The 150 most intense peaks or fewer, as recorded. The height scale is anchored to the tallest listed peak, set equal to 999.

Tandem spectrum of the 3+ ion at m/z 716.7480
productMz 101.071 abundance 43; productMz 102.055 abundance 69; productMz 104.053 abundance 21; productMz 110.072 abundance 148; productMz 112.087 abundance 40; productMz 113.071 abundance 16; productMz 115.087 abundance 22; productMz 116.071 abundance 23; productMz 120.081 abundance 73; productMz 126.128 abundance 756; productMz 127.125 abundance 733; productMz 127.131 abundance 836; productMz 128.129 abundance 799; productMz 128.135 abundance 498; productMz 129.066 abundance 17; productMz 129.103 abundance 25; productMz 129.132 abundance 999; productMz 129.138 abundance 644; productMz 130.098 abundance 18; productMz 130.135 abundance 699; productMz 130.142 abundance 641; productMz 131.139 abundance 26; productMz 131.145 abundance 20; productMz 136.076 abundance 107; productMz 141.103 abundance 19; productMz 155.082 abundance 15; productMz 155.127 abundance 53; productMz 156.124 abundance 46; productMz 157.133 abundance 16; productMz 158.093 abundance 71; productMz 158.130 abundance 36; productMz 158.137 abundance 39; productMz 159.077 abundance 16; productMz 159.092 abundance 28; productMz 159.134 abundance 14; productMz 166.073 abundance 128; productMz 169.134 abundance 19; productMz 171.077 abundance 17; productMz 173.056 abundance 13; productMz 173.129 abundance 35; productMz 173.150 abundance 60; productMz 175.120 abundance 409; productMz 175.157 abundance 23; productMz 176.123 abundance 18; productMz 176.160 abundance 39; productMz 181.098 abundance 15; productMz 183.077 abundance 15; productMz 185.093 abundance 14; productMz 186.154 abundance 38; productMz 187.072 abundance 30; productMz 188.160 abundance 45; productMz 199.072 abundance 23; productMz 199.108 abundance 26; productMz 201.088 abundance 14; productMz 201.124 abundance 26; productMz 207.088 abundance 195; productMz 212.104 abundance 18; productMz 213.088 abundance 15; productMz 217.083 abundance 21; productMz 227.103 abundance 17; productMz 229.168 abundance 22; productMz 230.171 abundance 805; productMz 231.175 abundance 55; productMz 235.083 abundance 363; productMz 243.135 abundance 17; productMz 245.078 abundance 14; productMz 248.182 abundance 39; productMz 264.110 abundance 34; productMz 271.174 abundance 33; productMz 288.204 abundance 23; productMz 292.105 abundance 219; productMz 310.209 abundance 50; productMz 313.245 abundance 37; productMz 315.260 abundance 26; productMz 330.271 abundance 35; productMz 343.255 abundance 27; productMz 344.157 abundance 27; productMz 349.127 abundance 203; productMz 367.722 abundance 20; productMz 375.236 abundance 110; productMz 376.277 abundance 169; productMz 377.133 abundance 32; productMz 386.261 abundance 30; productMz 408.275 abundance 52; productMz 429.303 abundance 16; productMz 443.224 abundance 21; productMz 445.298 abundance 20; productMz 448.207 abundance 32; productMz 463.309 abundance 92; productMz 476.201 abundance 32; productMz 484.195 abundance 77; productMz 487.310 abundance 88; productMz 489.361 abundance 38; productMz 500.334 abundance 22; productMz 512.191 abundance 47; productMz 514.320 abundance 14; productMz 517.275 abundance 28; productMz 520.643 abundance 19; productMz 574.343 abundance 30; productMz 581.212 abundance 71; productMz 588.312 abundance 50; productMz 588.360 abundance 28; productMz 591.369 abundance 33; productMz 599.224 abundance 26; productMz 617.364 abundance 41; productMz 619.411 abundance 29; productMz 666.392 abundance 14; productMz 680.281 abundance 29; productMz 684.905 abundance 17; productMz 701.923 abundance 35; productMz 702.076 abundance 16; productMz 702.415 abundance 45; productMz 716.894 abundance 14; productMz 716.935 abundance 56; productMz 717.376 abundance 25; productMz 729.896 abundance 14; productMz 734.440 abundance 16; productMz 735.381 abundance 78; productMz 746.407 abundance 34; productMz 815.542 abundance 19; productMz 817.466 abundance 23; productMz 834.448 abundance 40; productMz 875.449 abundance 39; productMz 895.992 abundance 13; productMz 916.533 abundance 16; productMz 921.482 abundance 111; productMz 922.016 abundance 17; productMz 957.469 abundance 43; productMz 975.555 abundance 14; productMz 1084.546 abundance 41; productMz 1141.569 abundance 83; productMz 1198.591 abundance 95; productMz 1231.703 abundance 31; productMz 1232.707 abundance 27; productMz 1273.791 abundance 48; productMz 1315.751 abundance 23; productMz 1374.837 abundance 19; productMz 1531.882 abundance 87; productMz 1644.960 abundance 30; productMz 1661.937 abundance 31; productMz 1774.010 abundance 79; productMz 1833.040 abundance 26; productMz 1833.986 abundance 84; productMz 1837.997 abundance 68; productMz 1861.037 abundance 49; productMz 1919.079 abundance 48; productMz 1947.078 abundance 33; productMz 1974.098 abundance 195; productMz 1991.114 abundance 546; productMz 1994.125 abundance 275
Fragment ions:
  175.120 y1
  288.204 y2
  375.236 y3
  617.364 y5
  746.407 y6
  875.449 y7
  666.392 y9++
  1661.937 y12
  895.992 y13++
  487.310 b2
  588.360 b3
  817.466 b5
  916.533 b6
  1273.791 b7
  701.923 b8++
  1531.882 b9
  1644.960 b10
  1774.010 b11
  1861.037 b12
  158.093 y1-NH3
  271.174 y2-NH3
  922.016 b12-H2O++
  330.271 a1
  1833.040 a12
  101.071 imm Q
  102.055 imm E
  112.087 imm R-NH3
  230.171 cleaved tag
  126.128 reporter ion
  127.125 reporter ion
  127.131 reporter ion
  128.129 reporter ion
  128.135 reporter ion
  129.132 reporter ion
  129.138 reporter ion
  130.135 reporter ion
  130.142 reporter ion
  131.139 reporter ion
  131.145 reporter ion
  176.123 y1 M+1
  231.175 cleaved tag M+1
Best match: (+229.16)-KETQTVK(+229.16)EELESLR, 0.65; K(+229.16)ETQTVK(+229.16)EELESLR, 0.30
The fragments leave the site open.
Protein match: GRIP and coiled-coil domain-containing protein 2 (GCC2, Q8IWJ2); Protein positions: 986-999; Species: Homo sapiens; Neutral mass: 2147.222 Da

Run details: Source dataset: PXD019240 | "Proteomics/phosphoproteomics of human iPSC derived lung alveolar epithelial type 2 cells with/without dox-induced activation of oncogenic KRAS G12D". The sample comes from Homo sapiens. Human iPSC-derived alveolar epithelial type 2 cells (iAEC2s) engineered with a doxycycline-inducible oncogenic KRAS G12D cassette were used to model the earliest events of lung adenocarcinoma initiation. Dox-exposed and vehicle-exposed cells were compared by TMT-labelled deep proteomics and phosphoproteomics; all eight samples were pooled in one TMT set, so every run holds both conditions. Experimental condition: strain: iPSC line with NKX2-1 GFP and SFTPC tdTomato reporters; material: iPSC-derived alveolar epithelial type 2 cells; genotype: doxycycline-inducible KRAS G12D in AAVS1; extract: whole proteome; tmt mix: doxycycline vs vehicle. Proteolytic enzyme: trypsin. The spectra were recorded on Q Exactive HF-X. These are deconvoluted peaks, so an ion of higher charge, the precursor included, can appear at its 1+ m/z.